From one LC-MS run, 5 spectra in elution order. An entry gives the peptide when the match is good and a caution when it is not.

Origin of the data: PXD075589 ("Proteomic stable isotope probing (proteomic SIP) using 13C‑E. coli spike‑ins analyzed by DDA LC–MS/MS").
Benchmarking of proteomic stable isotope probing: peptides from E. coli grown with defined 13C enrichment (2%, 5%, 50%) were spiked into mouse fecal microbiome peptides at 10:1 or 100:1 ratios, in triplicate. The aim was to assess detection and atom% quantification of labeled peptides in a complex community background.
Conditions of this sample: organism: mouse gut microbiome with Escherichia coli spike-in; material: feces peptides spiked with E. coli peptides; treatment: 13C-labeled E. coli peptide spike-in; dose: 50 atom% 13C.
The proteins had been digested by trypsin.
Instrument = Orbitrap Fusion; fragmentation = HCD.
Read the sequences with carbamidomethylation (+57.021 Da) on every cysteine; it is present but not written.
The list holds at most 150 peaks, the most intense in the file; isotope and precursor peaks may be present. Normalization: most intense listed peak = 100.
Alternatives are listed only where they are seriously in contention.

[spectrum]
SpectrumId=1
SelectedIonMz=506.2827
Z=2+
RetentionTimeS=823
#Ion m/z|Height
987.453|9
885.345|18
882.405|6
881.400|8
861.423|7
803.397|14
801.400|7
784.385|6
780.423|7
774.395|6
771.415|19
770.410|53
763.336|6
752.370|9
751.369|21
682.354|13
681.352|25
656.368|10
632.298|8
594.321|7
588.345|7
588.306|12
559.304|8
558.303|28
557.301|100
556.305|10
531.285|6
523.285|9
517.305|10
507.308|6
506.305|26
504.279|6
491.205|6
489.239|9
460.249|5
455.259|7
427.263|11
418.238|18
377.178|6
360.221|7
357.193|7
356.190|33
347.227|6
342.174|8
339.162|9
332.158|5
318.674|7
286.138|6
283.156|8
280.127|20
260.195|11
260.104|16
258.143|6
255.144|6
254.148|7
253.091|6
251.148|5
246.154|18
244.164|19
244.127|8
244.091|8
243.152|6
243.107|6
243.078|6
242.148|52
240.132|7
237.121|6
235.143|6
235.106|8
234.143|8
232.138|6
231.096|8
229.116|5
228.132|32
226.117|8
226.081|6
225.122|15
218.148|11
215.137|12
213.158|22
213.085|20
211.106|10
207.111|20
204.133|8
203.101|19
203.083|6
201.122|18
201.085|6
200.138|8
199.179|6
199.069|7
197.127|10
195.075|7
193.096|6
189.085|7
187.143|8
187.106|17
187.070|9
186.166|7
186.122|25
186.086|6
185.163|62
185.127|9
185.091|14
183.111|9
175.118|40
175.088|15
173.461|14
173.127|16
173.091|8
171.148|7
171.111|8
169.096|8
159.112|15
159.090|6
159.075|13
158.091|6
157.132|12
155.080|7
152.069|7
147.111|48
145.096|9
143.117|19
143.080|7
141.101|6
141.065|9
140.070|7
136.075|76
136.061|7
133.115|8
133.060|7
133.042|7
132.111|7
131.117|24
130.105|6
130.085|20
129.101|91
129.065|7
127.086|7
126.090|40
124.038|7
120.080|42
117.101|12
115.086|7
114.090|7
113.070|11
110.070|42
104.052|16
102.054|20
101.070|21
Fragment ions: 557.301 [y5], 770.410 [y7], 242.148 [b2], 175.118 [y1], 356.190 [b3], 558.303 [y5 13C], 101.070 [Q immonium], 771.415 [y7 13C], 225.122 [b2-NH3], 427.263 [a4], 656.368 [y6], 339.162 [b3-NH3], 342.174 [y3-NH3], 559.304 [y5 13C2], 455.259 [b4], 357.193 [b3 13C], 158.091 [y1-NH3], 255.144 [y2-NH3], 243.152 [b2 13C], 460.249 [y4]
Leading candidate: LQNVPTSPR - 60%
Neutral mass: 1010.551 Da
Probably mixed in: ETVSAYAAAK [z=2] - 147.111 [y1], 218.148 [y2], 231.096 [b2], 360.221 [y4], 523.285 [y5], 594.321 [y6], 681.352 [y7], 780.423 [y8]

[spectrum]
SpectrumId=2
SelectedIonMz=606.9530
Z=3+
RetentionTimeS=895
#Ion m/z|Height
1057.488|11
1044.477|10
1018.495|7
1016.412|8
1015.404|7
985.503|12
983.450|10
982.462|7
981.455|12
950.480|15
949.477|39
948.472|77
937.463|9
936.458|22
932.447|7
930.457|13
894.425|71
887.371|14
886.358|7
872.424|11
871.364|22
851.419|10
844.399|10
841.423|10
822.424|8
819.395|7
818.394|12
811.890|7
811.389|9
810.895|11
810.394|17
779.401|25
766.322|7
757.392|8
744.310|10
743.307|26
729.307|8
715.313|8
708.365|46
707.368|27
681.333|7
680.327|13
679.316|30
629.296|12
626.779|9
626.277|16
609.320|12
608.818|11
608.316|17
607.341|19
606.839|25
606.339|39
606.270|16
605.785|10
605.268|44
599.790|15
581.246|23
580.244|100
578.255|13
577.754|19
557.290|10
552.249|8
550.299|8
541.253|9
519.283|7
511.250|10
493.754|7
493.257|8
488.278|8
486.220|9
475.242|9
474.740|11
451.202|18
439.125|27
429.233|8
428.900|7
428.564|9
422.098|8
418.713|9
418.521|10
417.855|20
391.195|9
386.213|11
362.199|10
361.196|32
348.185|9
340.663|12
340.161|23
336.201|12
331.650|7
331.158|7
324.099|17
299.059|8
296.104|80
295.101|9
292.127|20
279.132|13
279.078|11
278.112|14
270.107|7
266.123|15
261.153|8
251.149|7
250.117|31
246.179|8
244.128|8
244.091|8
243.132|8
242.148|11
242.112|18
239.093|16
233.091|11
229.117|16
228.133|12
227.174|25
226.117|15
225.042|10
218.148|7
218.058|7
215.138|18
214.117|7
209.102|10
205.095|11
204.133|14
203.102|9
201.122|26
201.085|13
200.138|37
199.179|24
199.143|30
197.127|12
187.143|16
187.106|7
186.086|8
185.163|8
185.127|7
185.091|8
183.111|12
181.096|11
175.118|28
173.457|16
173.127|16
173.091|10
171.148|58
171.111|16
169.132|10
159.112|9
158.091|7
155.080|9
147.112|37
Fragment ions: nothing assigned
Leading candidate: unassigned
Neutral mass: 1817.837 Da

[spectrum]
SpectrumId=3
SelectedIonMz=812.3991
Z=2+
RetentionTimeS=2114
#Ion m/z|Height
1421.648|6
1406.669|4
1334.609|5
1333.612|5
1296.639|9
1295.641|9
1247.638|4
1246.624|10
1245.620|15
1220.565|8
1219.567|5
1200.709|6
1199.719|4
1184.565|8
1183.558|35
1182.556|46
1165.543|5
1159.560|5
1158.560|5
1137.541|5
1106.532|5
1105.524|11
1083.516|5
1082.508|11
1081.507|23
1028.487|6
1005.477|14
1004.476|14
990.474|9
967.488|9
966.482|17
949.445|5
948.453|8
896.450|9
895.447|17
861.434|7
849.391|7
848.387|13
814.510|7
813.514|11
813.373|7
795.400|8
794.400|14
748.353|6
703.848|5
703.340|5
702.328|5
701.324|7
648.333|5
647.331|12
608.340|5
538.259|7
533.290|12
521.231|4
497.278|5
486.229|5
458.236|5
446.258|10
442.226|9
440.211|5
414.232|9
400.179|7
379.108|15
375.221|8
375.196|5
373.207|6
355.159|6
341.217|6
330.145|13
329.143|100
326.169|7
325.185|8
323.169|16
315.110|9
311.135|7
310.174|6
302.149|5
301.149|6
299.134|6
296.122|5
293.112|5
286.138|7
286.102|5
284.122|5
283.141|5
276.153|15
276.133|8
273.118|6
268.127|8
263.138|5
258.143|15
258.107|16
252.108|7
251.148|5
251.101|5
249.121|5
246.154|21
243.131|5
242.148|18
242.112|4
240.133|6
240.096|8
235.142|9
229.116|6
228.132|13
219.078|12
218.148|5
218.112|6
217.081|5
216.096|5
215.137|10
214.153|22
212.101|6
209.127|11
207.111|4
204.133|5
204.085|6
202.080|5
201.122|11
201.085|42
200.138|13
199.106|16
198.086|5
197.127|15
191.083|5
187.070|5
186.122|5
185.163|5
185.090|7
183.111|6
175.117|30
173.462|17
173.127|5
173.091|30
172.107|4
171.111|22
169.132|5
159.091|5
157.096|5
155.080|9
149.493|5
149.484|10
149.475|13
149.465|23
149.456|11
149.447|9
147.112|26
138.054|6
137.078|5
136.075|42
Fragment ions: nothing assigned
Leading candidate: unassigned
Neutral mass: 1622.784 Da

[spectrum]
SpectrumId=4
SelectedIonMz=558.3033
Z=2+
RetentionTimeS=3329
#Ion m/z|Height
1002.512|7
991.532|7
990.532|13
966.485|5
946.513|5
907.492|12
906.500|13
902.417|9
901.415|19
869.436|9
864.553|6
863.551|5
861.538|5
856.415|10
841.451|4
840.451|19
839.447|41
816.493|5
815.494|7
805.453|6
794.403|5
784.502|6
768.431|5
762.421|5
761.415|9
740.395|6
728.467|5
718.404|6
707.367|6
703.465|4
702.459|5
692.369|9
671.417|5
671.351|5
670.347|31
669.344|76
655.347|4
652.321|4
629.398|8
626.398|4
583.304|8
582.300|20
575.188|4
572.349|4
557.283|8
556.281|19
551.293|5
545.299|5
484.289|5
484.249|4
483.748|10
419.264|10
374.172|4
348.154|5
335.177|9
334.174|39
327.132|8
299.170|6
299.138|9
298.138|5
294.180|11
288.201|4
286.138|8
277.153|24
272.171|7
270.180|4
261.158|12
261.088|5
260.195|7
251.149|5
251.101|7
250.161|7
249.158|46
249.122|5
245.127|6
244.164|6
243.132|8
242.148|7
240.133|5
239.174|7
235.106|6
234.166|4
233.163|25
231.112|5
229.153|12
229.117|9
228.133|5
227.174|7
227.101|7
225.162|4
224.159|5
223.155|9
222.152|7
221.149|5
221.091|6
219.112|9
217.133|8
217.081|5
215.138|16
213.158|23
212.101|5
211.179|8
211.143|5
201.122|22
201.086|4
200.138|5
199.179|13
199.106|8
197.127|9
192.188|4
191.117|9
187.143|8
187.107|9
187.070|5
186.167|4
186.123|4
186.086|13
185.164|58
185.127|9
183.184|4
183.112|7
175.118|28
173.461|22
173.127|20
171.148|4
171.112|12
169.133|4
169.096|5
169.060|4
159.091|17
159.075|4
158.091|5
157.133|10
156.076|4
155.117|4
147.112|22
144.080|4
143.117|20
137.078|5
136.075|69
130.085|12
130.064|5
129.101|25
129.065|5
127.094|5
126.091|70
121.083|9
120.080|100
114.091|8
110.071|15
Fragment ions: nothing assigned
Leading candidate: none found
Neutral mass: 1114.592 Da

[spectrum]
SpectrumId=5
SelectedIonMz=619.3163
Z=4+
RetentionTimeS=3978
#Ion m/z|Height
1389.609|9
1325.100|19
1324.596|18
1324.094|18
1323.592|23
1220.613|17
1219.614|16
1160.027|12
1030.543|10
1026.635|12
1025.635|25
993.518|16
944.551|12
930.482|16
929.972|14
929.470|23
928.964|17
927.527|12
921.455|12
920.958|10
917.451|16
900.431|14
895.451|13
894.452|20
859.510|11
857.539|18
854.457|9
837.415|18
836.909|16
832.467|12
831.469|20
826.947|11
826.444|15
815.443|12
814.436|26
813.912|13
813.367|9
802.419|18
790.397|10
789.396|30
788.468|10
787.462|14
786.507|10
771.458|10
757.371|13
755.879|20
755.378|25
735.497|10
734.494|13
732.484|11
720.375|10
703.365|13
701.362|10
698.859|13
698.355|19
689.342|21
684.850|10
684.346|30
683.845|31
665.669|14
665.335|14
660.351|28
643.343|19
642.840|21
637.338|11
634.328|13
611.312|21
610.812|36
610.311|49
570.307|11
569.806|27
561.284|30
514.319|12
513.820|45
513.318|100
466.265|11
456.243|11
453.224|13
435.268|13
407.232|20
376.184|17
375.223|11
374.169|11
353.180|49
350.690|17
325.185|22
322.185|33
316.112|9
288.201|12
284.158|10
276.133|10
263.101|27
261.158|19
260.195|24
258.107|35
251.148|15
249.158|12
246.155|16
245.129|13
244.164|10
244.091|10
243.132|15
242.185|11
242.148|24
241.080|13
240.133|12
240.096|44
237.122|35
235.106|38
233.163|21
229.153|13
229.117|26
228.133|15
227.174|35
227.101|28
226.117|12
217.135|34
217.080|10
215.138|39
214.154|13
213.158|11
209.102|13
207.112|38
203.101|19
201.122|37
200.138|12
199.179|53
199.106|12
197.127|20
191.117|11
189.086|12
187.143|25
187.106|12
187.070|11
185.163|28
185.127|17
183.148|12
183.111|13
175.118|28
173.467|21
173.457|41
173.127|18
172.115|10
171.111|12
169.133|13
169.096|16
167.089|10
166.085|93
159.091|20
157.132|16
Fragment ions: nothing assigned
Leading candidate: not identified
Neutral mass: 2473.236 Da